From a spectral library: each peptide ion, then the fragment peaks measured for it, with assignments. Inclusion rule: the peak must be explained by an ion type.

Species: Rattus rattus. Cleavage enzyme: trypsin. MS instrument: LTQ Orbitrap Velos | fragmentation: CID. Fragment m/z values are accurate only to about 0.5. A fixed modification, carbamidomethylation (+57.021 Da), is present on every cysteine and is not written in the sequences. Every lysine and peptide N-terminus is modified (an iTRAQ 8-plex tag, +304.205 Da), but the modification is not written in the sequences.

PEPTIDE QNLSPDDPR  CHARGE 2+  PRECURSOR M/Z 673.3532
    {254.19, 28} y(2)-H2O
    {272.22, 583} y(2)
    {433.35, 25} b(1)
    {547.37, 18} b(2)
    {599.37, 14} y(5)
    {643.46, 11} b(3)-NH3
    {747.52, 31} b(4)
    {913.53, 29} y(8)
    {914.56, 16} y(8) iso1
    {959.59, 59} b(6)
    {960.63, 19} b(6) iso1
    {1056.62, 11} b(7)-H2O
    {1057.57, 28} b(7)-NH3
    {1074.63, 1000} b(7)
    {1075.59, 368} b(7) iso1
Match confidence: confident, 99%

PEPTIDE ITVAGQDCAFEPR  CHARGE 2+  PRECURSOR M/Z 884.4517
    {272.18, 204} y(2)
    {390.32, 77} a(1)
    {418.34, 412} b(1)
    {501.33, 164} b(2)-H2O
    {519.32, 156} b(2)
    {600.47, 148} b(3)-H2O
    {618.45, 167} b(3)
    {689.56, 167} b(4)
    {690.49, 65} b(4) iso1
    {746.54, 51} b(5)
    {779.42, 556} y(6)
    {780.44, 140} y(6) iso1
    {856.69, 59} b(6)-H2O
    {894.44, 87} y(7)
    {989.64, 326} b(7)
    {990.62, 75} b(7) iso1
    {1022.46, 94} y(8)
    {1079.52, 421} y(9)
    {1080.49, 173} y(9) iso1
    {1150.53, 581} y(10)
    {1151.50, 255} y(10) iso1
    {1249.58, 248} y(11)
    {1250.54, 118} y(11) iso1
    {1350.61, 1000} y(12)
    {1351.59, 480} y(12) iso1
    {1367.72, 60} b(10)
    {1496.71, 248} b(11)
    {1497.77, 183} b(11) iso1
Match confidence: confident, 99%

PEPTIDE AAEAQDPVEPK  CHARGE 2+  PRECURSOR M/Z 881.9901
    {376.41, 177} b(1)
    {447.33, 138} b(2)
    {451.31, 93} y(1)
    {530.36, 40} y(2)-H2O
    {548.37, 1000} y(2) or a(3)
    {576.35, 189} b(3)
    {647.48, 142} b(4)
    {677.57, 66} y(3)
    {775.54, 178} b(5)
    {855.62, 84} y(5)-H2O
    {890.56, 942} b(6)
    {891.52, 255} b(6) iso1
    {988.72, 66} y(6)
    {1086.57, 152} b(8)
    {1087.65, 53} b(8) iso1
    {1187.63, 93} y(8)
    {1188.71, 38} y(8) iso1
    {1215.63, 407} b(9)
    {1216.71, 168} b(9) iso1
    {1387.70, 60} y(10)
    {1388.74, 43} y(10) iso1
Match confidence: confident, 99%

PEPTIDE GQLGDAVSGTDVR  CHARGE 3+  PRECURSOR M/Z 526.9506
    {274.23, 202} y(2)
    {308.70, 79} y(6)-H2O 2+
    {358.25, 65} y(7)-H2O 2+
    {388.31, 140} b(5) 2+
    {423.79, 586} b(6) 2+
    {451.37, 151} y(9)-H2O 2+
    {473.33, 1000} b(7) 2+
    {490.28, 291} y(4) or b(2)
    {529.28, 155} y(5)-H2O
    {547.26, 557} y(5)
    {548.26, 63} y(5) iso1
    {595.73, 139} b(10) 2+
    {603.39, 117} b(3)
    {634.33, 952} y(6)
    {635.36, 156} y(6) iso1
    {644.35, 123} b(11)-H2O 2+
    {653.59, 86} b(11) 2+
    {660.40, 62} b(4)
    {702.96, 58} b(12) 2+
    {715.42, 127} y(7)-H2O
    {733.46, 96} y(7)
    {775.49, 234} b(5)
    {776.54, 48} b(5) iso1
    {846.54, 697} b(6)
    {847.51, 92} b(6) iso1
    {945.56, 64} b(7)
Match confidence: confident, 99%